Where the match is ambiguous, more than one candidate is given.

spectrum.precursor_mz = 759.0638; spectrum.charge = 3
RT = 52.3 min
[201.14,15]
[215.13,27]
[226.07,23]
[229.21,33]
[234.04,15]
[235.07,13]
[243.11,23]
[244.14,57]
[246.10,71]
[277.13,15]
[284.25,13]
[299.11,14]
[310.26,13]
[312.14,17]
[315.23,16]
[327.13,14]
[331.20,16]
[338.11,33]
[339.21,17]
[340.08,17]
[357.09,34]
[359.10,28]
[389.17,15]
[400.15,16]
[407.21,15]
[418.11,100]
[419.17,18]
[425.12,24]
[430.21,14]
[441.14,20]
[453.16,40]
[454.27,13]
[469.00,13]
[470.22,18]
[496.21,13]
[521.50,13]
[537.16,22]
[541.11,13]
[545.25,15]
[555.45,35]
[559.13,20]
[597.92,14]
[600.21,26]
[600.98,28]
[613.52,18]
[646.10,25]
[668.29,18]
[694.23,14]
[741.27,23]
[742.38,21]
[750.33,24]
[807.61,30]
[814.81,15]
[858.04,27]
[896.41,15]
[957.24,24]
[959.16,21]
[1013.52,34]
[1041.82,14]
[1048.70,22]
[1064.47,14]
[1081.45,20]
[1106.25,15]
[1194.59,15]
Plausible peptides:
1. MNIAMTGGTGFLGQHLTGVLTR (very high)
Chemical formula: C98H163N29O29S2 | Calculated mass: 2274.1613 Da | Precursor error: +3.6 ppm | Intensity explained: 23% | Bonds covered: 8 of 21 | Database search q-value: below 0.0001 | Source protein: Epimerase family protein YfhF (yfhF, O31574) | Location: 1-22 | Protein's organism: Bacillus subtilis | Neutral mass: 2274.170 Da
Marked peaks: 246.10 b_2; 807.61 y_16^2; 359.10 b_3; 858.04 y_17^2; 959.16 y_19^2; 1081.45 b_11 or y_10; 470.22 y_4-H2O; 331.20 a_3; 896.41 y_8; 389.17 y_3; 1194.59 y_11 or b_12; 545.25 y_5; 430.21 b_4; 597.92 y_11^2 or b_12^2; 541.11 b_11^2 or y_10^2

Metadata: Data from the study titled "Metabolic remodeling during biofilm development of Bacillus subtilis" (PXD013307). The biological material was derived from Bacillus subtilis subsp. subtilis NCIB 3610 = ATCC 6051 = DSM 10. Proteolysis was carried out with trypsin. For these spectra the fragmentation method was HCD. Fragments were measured at unit resolution, so match them within 0.5 m/z.